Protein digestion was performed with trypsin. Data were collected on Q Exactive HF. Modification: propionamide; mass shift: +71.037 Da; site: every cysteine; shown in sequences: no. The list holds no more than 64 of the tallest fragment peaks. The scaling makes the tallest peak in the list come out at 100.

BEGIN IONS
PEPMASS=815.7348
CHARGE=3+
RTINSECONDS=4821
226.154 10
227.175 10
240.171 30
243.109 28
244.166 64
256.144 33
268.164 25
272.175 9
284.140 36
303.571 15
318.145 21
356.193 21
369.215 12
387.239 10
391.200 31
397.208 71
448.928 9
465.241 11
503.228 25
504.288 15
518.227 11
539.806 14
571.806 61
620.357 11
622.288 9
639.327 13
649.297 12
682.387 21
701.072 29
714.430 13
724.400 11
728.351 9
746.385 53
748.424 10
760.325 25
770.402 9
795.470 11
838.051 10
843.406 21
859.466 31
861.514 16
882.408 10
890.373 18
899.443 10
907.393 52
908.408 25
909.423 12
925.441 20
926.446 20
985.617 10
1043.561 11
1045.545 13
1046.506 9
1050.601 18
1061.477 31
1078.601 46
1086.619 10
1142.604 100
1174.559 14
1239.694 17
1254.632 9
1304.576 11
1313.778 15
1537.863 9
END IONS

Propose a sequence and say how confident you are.
NQLM(+15.99)EQFPGIEPWLNQIM(+15.99)PK
Match probability: 99%

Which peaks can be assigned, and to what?
226.154 -> y2-H2O; 243.109 -> b2; 244.166 -> y2; 256.144 -> internal-PW-CO; 268.164 -> internal-PGI; 284.140 -> internal-PW; 356.193 -> b3; 391.200 -> y3; 397.208 -> internal-PGIE; 503.228 -> b4; 504.288 -> y4; 518.227 -> internal-QLM(+15.99)E; 539.806 -> y9-CH4SO²⁺; 571.806 -> y9²⁺; 639.327 -> internal-PWLNQ; 682.387 -> y6-CH4SO; 746.385 -> y6; 760.325 -> b6; 795.470 -> y7-CH4SO; 859.466 -> y7; 890.373 -> b7-NH3; 907.393 -> b7; 1045.545 -> y8; 1061.477 -> b9; 1078.601 -> y9-CH4SO; 1142.604 -> y9; 1174.559 -> b10; 1254.632 -> y10-NH3

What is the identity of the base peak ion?
Peak at m/z 1142.604, assigned y9: the last 9 residues (PWLNQIMPK), charge 1+.